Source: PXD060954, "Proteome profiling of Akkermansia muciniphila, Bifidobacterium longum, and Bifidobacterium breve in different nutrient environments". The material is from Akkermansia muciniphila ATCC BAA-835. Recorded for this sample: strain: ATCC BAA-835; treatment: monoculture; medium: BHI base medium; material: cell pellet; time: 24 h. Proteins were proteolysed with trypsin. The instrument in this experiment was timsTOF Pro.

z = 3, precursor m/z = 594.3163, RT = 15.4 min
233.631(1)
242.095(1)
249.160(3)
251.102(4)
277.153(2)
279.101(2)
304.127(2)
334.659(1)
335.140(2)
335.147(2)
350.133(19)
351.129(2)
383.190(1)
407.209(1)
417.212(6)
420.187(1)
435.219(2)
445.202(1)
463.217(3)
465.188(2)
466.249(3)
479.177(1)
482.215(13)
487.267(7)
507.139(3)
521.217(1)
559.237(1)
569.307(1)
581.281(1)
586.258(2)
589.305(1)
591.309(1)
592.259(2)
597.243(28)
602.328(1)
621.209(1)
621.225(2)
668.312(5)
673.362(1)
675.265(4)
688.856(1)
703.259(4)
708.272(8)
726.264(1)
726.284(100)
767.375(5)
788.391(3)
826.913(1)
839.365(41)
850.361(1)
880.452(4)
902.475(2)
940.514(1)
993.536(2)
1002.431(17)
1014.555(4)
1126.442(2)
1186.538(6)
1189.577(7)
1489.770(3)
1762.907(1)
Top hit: KYNPVADIIVSDHGPR, 0.90
Modifications: none
Theoretical neutral mass: 1779.9268 Da
Intensity explained: 10%
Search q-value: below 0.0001
Protein: Tetraacyldisaccharide 4'-kinase (lpxK, B2UPD5)
Position in protein: 248-263
Taxon: Akkermansia muciniphila
Precursor neutral mass: 1779.927 Da
Residues the ladder does not order: N3-V5, H13-R16
Annotated peaks:
mz,ion
466.249,y(4)
233.631,y(4)^2
581.281,y(5)
668.312,y(6)
334.659,y(6)^2
767.375,y(7)
880.452,y(8)
993.536,y(9)
1489.770,y(14)
826.913,y(15)^2
602.328,b(5)
673.362,b(6)
788.391,b(7)
1014.555,b(9)
Another precursor seems to contribute: ADYIEDFC(cam)R (2+), giving y(2) 335.147, b(3) 350.133, b(4) 463.217, y(3) 482.215, b(5) 592.259, y(4) 597.243, y(5) 726.284, y(6) 839.365, y(7) 1002.431